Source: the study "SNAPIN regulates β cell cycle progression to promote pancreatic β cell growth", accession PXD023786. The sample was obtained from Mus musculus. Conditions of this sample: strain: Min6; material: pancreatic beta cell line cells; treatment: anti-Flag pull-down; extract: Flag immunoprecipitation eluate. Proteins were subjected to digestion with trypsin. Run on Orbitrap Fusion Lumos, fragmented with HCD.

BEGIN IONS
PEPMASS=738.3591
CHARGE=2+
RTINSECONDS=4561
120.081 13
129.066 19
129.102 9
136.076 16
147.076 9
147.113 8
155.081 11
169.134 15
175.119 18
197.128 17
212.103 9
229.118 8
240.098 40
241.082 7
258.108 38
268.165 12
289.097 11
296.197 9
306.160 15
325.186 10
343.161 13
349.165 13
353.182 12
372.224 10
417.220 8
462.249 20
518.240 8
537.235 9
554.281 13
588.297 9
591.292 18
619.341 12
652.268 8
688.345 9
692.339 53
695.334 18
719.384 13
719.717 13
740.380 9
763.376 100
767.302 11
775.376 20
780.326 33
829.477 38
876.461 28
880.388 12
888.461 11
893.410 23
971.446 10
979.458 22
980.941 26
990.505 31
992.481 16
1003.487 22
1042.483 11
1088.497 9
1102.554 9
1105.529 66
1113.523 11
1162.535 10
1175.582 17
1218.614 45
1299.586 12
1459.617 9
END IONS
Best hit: AGSGTVDISGLPDMR (prob. 90%)
PTMs: none
Precursor error: -3.3 ppm
Explained intensity: 11%
Bonds covered: 9 of 14
Precursor neutral mass: 1474.704 Da
Fragment matches: b2 = 129.07; y1 = 175.12; y2 = 306.16; y4 = 518.24; y6 = 688.35; y7 = 775.38; y8 = 888.46; y9 = 1003.49; y10 = 1102.55